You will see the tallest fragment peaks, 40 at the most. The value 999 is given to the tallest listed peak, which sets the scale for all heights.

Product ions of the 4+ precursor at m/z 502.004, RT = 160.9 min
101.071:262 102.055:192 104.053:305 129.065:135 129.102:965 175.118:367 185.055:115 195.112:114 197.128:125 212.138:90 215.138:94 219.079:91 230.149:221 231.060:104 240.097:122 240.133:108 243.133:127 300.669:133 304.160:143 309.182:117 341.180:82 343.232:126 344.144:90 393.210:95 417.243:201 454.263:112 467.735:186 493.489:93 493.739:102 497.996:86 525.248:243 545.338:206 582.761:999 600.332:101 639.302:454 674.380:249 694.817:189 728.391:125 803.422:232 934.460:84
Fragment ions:
y1 +R: 175.12
y2 +E: 304.16
y3 +L: 417.24
y4 +K: 545.34
y5 +E: 674.38
y6 +E: 803.42
y7 +M: 934.46
y7^2+: 467.74
y8^2+ +D: 525.25
y9^2+ +D: 582.76
y10^2+ +L: 639.30
b2 +TK: 230.15
b3 +I: 343.23
b5 +EQ: 600.33
b5^2+: 300.67
b6 +Q: 728.39
y6-H2O^2+: 393.21
y11-NH3^2+: 694.82
b2-H2O: 212.14
b4-H2O: 454.26
int IE-CO: 215.14
int DD: 231.06
int IE: 243.13
int LDD: 344.14
imm(Q): 101.07
imm(E): 102.06
imm(M): 104.05
Putative peptide: TKIEQQLDDMEEKLER
Match confidence: 0.99
Not ruled out: none
Modified residues: none
Elemental formula: C83H141N23O32S
Intensity explained: 72%
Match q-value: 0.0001
From protein: BMA-MYO-3 (Bma-myo-3, A0A1P6BIP7)
Protein positions: 1039-1054
Protein's organism: Brugia malayi
Residues the ladder does not order: T1-K2, E4-Q5

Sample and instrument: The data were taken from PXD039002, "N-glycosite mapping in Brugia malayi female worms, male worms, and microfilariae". Organism of origin: Brugia malayi. Sample details: material: whole worms; time: adult male; treatment: PNGase F deglycosylation in 18O water; extract: total tryptic peptides (no enrichment). The sample was digested using trypsin. Instrument: Q Exactive.